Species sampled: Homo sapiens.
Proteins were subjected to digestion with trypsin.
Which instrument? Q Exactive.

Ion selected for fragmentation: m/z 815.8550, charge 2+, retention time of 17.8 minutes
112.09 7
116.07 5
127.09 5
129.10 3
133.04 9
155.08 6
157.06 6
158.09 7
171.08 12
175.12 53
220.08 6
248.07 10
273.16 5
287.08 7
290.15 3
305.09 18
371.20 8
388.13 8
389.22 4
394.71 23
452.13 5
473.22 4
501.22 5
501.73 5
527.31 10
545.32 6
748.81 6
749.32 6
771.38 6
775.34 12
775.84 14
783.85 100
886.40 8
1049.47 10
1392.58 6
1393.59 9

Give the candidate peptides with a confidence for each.
C(cam)SGM(ox)LYDQDRVDR (99%)

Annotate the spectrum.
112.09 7 imm(R-NH3)
116.07 5 n/a
127.09 5 n/a
129.10 3 n/a
133.04 9 a1
155.08 6 n/a
157.06 6 n/a
158.09 7 y1-NH3
171.08 12 n/a
175.12 53 y1
220.08 6 a2
248.07 10 b2
273.16 5 n/a
287.08 7 b3-H2O
290.15 3 y2
305.09 18 b3
371.20 8 y3-H2O
388.13 8 b4-CH4SO
389.22 4 y3
394.71 23 y6^2
452.13 5 b4
473.22 4 n/a
501.22 5 b5-CH4SO
501.73 5 n/a
527.31 10 y4-H2O
545.32 6 y4
748.81 6 n/a
749.32 6 n/a
771.38 6 y6-NH3
775.34 12 n/a
775.84 14 n/a
783.85 100 precursor-CH4SO^2
886.40 8 y7-NH3
1049.47 10 y8-NH3
1392.58 6 b12-CH4SO
1393.59 9 b12-CH4SO 13C

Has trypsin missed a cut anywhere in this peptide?
Count: 1. Location: after R10.

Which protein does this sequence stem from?
Cartilage intermediate layer protein 1 (CILP, O75339), residues 1010 to 1022.

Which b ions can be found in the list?
b2, b3 and b4.

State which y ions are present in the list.
y1, y2, y3, y4 and y6.